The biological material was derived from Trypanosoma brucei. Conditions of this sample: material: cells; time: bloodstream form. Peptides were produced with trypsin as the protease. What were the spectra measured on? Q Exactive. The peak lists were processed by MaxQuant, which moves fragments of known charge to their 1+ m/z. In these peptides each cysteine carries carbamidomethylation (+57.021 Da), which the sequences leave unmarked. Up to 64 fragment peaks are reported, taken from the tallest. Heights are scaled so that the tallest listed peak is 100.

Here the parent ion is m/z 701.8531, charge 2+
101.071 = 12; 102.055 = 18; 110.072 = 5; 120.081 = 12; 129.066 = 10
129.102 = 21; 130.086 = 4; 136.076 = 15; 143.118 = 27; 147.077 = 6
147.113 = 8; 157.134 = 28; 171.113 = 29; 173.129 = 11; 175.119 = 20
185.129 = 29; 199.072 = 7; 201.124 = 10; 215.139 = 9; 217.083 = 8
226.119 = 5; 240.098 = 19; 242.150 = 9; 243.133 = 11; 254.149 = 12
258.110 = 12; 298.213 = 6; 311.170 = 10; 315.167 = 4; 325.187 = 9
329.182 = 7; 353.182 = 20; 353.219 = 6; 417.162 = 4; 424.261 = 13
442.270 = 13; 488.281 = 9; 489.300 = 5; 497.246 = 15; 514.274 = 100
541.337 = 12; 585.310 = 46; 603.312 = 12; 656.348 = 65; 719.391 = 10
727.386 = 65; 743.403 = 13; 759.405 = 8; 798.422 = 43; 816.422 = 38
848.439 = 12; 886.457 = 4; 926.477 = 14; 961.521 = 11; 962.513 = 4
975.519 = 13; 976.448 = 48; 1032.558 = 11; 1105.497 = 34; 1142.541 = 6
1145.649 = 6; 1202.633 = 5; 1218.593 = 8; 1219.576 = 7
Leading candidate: AIIECGGVDAIER
How sure: 99%
Other candidates: none
Modified residues: only the fixed ones
Elemental formula: C58H99N17O21S
Precursor mass error: -0.4 ppm
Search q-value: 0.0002
Protein match: Importin subunit alpha (Tb06.5F5.40, Q583S0)
Protein's organism: Trypanosoma brucei
Order taken from the database: A1-I2, G7-V8, A10-E12
Peak labels: 976.448 y(9) | 816.422 y(8) | 1105.497 y(10) | 185.129 b(2) | 157.134 a(2) | 175.119 y(1) | 102.055 imm(E) | 603.312 y(5) | 488.281 y(4) | 759.405 y(7) | 298.213 b(3)